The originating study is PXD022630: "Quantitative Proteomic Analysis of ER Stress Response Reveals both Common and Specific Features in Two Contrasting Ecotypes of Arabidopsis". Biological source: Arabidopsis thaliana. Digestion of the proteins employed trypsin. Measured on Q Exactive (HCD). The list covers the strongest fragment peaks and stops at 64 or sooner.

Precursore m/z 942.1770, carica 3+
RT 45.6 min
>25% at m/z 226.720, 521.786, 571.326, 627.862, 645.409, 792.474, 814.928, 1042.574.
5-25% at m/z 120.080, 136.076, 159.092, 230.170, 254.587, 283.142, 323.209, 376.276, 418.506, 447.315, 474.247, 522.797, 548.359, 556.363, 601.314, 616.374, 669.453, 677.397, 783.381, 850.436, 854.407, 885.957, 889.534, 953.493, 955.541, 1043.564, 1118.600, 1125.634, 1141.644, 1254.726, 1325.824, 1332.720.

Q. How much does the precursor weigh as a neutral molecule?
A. 2823.509 Da = 3 × (m/z − 1.00728).

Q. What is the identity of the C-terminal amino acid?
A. K = lysine.

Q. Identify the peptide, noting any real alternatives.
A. (tmt)-RTETPLDVLVC(cam)N(deam)AAVYFPTAK(tmt), 98%

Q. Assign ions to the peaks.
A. 120.08 [imm F], 136.08 [imm Y], 230.17 [tag ion], 323.21 [y4²⁺], 376.28 [y1], 447.32 [y2], 521.79 [b7²⁺], 548.36 [y3], 571.33 [b8²⁺], 616.37 [b3], 627.86 [b9²⁺], 645.41 [y4], 677.40 [b10²⁺], 792.47 [y5], 814.93 [b12²⁺], 850.44 [b13²⁺], 885.96 [b14²⁺], 955.54 [y6], 1042.57 [b7], 1043.56 [b7 13C], 1125.63 [y8], 1141.64 [b8], 1254.73 [b9]